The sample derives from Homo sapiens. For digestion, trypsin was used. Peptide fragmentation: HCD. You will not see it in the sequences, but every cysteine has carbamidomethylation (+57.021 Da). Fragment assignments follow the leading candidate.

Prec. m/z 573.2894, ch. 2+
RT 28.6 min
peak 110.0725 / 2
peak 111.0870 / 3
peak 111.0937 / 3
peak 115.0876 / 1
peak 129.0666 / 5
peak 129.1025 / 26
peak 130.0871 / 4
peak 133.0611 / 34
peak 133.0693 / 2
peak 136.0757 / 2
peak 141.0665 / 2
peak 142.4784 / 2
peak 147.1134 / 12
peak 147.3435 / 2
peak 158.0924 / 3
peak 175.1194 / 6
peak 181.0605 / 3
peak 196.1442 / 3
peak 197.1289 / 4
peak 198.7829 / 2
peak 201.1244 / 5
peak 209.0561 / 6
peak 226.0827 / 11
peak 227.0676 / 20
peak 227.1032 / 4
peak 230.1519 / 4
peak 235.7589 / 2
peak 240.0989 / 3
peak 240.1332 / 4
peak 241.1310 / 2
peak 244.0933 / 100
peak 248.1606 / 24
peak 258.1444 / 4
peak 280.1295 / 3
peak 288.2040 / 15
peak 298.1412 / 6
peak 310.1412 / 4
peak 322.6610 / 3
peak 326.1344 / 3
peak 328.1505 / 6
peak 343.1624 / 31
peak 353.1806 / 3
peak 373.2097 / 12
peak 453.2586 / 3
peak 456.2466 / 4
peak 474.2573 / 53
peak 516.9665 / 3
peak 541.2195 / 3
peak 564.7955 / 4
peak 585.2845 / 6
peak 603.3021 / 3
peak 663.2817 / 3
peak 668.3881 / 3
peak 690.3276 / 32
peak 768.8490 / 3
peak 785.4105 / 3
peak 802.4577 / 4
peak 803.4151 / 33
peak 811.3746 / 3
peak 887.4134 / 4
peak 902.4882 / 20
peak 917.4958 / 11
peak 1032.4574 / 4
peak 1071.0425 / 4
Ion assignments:
y1 +K 147.1134
y2 +T 248.1606
y4 +PE 474.2573
y5 +E 603.3021
y6 +S 690.3276
y7 +L 803.4151
y8 +V 902.4882
b2 +DQ 244.0933
b3 +V 343.1624
b4 +L 456.2466
y1-H2O 129.1025
y1-NH3 130.0871
y2-H2O 230.1519
y5-H2O 585.2845
y7-H2O 785.4105
b2-H2O 226.0827
b2-NH3 227.0676
b3-NH3 326.1344
int LS 201.1244
int EP 227.1032
int PET-H2O 310.1412
int PET 328.1505
Peptide: DQVLSEPETK, probability 99%
Modifications: none
Mass error: +2.7 ppm
Explained intensity: 68%
Cleavages seen: 7 of 9
Protein match: Proline-rich protein 14 (PRR14, Q9BWN1)
Taxon: Homo sapiens